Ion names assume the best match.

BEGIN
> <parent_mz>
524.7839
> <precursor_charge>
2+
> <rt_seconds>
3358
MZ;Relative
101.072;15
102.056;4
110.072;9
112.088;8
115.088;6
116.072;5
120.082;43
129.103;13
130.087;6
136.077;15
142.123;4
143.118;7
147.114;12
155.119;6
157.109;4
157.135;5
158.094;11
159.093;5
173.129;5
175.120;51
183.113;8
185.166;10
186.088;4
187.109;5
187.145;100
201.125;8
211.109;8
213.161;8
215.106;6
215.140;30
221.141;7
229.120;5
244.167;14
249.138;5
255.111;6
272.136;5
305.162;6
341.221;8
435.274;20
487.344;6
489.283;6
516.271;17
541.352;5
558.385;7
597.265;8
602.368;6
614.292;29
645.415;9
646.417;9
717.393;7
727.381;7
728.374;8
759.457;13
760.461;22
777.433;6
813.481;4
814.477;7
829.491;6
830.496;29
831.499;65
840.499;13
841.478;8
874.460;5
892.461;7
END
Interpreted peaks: y1 +R (175.120); y3 +IF (435.274); y6 +VQD (777.433); y7 +D (892.461); b2 +RD (272.136); b5 +VQD (614.292); b6 +I (727.381); b7 +F (874.460); y1-H2O (157.109); y1-NH3 (158.094); y2-NH3 (305.162); b2-NH3 (255.111); b5-NH3 (597.265); precursor-NH3^2+ (516.271); Imm-Q (101.072); Imm-R-NH3 (112.088); Imm-F (120.082)
Best match: RDVQDIFR
Est. probability: 99%
Not ruled out: none in contention
Formula: C45H73N15O14 | Error: +6.8 ppm | Matched intensity: 31% | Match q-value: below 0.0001 | Protein: ATP-dependent RNA helicase SUB2 (SUB2, A0A1D8PKZ3) | Residues: 215-222 | Species: Candida albicans | Residues whose order the peaks leave open: V3-D5

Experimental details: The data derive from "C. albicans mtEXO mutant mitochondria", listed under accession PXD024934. The sample was sourced from Candida albicans. Sample details: material: isolated mitochondria; extract: FASP trypsin digest. Proteolysis was carried out with trypsin. Instrument: LTQ Orbitrap Elite; fragmentation: HCD.